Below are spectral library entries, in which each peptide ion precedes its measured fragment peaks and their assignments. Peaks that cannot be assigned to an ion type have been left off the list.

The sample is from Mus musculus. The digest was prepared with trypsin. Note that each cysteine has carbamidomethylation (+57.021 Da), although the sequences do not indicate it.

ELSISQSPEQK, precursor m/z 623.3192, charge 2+
102.055 13 a1
129.102 64 y1-H2O
130.086 28 y1-NH3
147.113 75 y1
215.139 93 a2
225.123 17 b2-H2O
243.134 24 b2
258.143 16 y2-NH3
275.171 23 y2
312.153 34 b3-H2O
330.163 12 b3
355.159 13 int PEQ
501.268 62 y4
588.300 47 y5
716.357 17 y6
803.388 100 y7
916.477 21 y8
1003.505 55 y9
Conf.: very strong, 99%

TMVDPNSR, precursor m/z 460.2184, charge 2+
104.052 11 M immonium
158.091 10 y1-NH3
175.119 55 y1
205.100 48 a2
233.095 32 b2
473.246 100 y4
588.275 19 y5
687.341 35 y6
Conf.: very strong, 99%

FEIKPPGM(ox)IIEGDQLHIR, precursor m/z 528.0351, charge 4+
101.071 4 Q immonium
102.055 7 E immonium
110.071 10 H immonium
120.081 100 F immonium
175.119 13 y1
213.134 5 y3++
249.123 33 a2
277.118 17 b2
288.203 6 y2
325.193 7 y5-NH3++
419.728 7 y7++
425.260 14 y3
475.243 8 y8-H2O++
484.250 7 y8++
512.252 6 int PPGM(ox)I
531.279 26 y14+++
538.346 10 y4
666.401 10 y5
747.889 5 y13++
764.417 19 y14-CH4SO++
781.425 4 y6
796.416 27 y14++
838.453 15 y7
967.496 22 y8
1080.572 6 y9
Conf.: very strong, 99%